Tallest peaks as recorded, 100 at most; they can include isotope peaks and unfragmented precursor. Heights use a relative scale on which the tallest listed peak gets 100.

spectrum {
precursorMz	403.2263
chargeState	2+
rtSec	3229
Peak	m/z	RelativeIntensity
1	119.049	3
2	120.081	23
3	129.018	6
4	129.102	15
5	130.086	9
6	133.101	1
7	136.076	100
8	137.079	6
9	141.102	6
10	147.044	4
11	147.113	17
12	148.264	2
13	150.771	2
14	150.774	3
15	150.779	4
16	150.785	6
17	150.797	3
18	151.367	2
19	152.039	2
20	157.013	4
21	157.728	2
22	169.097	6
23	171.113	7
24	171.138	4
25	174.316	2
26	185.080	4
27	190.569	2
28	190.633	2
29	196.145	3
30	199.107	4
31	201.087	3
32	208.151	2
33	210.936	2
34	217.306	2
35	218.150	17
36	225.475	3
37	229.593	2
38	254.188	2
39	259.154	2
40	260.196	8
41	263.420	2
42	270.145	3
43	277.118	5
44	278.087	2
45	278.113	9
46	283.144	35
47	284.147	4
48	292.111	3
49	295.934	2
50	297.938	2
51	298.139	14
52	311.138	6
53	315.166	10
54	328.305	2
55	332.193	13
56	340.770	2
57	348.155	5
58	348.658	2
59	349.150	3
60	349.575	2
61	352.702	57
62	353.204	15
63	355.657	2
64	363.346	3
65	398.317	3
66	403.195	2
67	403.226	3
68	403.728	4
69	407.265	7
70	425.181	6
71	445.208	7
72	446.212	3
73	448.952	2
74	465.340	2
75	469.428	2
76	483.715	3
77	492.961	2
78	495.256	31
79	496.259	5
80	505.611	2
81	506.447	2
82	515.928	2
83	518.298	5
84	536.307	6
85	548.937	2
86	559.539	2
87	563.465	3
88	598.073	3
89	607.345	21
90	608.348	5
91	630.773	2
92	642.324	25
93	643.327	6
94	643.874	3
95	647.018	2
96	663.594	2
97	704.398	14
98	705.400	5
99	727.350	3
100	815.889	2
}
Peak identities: y6++ = 352.702; F immonium = 120.081; y5 = 607.345; y1 = 147.113; y6++ 13C = 353.204; y1-H2O = 129.102; y6 = 704.398; internal PAE = 298.139; y1-NH3 = 130.086; y2 = 260.196; a2 = 171.113; y3 = 407.265; internal PAEF = 445.208; y4 = 536.307; internal AEF = 348.155; y6 13C = 705.400; y5 13C = 608.348; y4-H2O = 518.298; b2 = 199.107; b3 = 270.145; precursor++ = 403.226; internal PAEF 13C = 446.212
Peptide: TPAEFLK (very high)
Elemental formula: C38H60N8O11
Calculated mass: 804.4382 Da
Mass error: -0.1 ppm
Intensity explained: 36%
Cleavages seen: 6 of 6
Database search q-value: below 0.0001
Protein: Sm domain-containing protein (CHLRE_03g151750v5, A8J2L7)
Position in protein: 15-21
Species: Chlamydomonas reinhardtii
Residues the ladder does not order: none

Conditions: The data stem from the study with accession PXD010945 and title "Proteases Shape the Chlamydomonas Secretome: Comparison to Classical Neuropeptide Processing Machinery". Source species: Chlamydomonas reinhardtii. Sample conditions: material: soluble secretome of mating gametes; extract: SDS-PAGE gel slice, tryptic digest. Digestion was done with trypsin. Note that the instrument was Orbitrap Fusion.